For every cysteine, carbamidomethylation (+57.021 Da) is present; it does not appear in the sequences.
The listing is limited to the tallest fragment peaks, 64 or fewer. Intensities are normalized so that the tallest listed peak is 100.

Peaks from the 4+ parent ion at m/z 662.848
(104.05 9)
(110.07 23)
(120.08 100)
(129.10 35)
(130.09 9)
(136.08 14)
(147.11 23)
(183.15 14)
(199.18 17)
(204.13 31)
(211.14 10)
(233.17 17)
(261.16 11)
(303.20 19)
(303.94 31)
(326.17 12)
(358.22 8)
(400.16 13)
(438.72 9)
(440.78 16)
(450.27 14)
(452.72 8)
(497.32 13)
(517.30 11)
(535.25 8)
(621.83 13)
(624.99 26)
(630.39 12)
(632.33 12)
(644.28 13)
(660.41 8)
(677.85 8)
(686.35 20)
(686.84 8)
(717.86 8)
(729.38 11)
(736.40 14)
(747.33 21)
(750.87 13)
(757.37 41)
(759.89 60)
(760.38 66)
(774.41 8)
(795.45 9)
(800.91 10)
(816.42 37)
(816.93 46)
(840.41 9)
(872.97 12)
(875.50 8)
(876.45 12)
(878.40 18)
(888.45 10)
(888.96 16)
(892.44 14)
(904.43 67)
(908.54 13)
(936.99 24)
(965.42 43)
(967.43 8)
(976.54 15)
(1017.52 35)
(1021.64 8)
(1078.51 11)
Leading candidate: FDHPFLFIIFEEHTQSPIFVGK
How sure: 0.50
Could also be: FDHPFLFIIFEEHTQSPLFVGK (confidence 0.50)
The sequence fits with Ile and with Leu.
Precursor neutral mass: 2647.363 Da
Peak annotations, assuming the first: 110.07: Imm-H | 120.08: Imm-F | 129.10: y1-H2O | 130.09: y1-NH3 | 147.11: y1 | 183.15: internal-PI-CO | 204.13: y2 | 211.14: internal-PI | 233.17: internal-FL-CO | 261.16: internal-FL | 303.20: y3 | 358.22: internal-PFL | 400.16: b3 | 450.27: y4 | 452.72: b7++ | 621.83: y11++ | 644.28: b5 | 660.41: y6 | 677.85: y12-NH3++ | 686.35: y12++ | 729.38: a6 | 750.87: y13-H2O++ | 757.37: b6 | 759.89: y13++ | 760.38: y13++ 13C | 816.42: y14++ | 816.93: y14++ 13C | 872.97: y15++ | 875.50: y8 | 876.45: a7 | 904.43: b7 | 976.54: y9 | 1017.52: b8

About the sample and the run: The analysed material came from Mus musculus. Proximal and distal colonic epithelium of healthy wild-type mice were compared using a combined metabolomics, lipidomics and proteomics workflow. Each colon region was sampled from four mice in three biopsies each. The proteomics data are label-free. Recorded for this sample: genotype: wild type; health: healthy. The peptides result from digestion with trypsin. Instrument = Q Exactive HF-X; fragmentation = HCD.